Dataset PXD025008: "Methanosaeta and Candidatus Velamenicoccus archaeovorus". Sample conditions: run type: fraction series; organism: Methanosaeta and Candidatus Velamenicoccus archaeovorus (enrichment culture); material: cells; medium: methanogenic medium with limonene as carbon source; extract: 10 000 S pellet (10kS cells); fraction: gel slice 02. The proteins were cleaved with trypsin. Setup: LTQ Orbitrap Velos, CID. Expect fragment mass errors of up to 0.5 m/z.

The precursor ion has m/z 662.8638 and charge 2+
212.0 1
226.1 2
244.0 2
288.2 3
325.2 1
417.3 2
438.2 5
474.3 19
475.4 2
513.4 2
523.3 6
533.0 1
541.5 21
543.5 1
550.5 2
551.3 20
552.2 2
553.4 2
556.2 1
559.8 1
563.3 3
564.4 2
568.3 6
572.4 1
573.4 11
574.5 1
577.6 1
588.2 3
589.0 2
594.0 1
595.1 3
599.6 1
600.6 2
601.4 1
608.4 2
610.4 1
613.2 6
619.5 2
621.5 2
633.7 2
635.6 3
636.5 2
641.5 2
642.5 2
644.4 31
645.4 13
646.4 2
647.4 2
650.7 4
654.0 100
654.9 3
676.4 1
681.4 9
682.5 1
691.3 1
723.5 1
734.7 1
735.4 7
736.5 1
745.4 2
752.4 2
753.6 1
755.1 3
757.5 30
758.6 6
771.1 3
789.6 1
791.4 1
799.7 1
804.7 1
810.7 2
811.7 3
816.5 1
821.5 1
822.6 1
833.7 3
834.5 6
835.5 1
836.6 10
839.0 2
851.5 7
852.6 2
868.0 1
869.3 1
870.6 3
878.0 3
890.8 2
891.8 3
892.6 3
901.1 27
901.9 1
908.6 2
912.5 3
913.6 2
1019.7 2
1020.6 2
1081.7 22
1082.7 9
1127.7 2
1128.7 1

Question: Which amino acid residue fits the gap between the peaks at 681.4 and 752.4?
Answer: The match is alanine (A): gap 71.0, residue mass 71.0.

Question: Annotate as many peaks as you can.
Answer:
- 244.0: b2
- 288.2: y2
- 438.2: b4-NH3
- 474.3: y4
- 475.4: y4 isotope
- 541.5: y10++
- 551.3: b5-NH3
- 552.2: b5-NH3 isotope
- 568.3: b5
- 573.4: y5
- 574.5: y5 isotope
- 644.4: y6
- 645.4: y6 isotope
- 654.0: p-H2O++
- 681.4: b6
- 682.5: b6 isotope
- 735.4: b7-NH3
- 736.5: b7-NH3 isotope
- 752.4: b7
- 753.6: b7 isotope
- 757.5: y7
- 758.6: y7 isotope
- 834.5: b8-NH3
- 835.5: b8-NH3 isotope
- 851.5: b8
- 870.6: y8
- 1081.7: y10
- 1082.7: y10 isotope

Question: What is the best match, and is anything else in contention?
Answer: QDPNIIAVGEIR
Confidence in the match: 99%
Runners-up: none in contention